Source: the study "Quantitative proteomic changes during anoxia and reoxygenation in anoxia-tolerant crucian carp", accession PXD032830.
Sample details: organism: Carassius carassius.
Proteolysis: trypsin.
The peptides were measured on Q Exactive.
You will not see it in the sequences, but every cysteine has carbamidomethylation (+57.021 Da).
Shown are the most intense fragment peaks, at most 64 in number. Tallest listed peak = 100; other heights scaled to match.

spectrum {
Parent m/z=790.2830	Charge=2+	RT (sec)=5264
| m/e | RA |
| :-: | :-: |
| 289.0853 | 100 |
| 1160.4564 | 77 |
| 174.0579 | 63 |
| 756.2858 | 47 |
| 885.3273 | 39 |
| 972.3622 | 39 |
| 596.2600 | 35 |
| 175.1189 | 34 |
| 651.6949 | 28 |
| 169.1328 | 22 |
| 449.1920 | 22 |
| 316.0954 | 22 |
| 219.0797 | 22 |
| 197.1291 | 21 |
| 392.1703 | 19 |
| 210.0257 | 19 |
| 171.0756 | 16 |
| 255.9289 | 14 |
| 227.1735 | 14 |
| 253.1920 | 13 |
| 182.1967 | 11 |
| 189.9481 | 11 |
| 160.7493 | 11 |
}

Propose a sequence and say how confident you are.
(+42.01)-MDMSTSECFGCGR 0.99

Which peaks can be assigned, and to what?
174.0579: b1 | 175.1189: y1 | 219.0797: internal-MS | 289.0853: b2 | 392.1703: y3 | 449.1920: y4 | 596.2600: y5 | 756.2858: y6 | 885.3273: y7 | 972.3622: y8 | 1160.4564: y10

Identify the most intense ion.
The peak at m/z 289.0853 is assigned to b2, which represents the first 2 residues (MD), charge 1+.

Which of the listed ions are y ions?
y1, y3, y4, y5, y6, y7, y8 and y10.

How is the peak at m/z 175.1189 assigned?
The peak at m/z 175.1189 is assigned to y1, which represents the last residue (R), charge 1+.

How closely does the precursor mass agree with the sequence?
Error -3.6 ppm vs. calculated m/z 790.2858.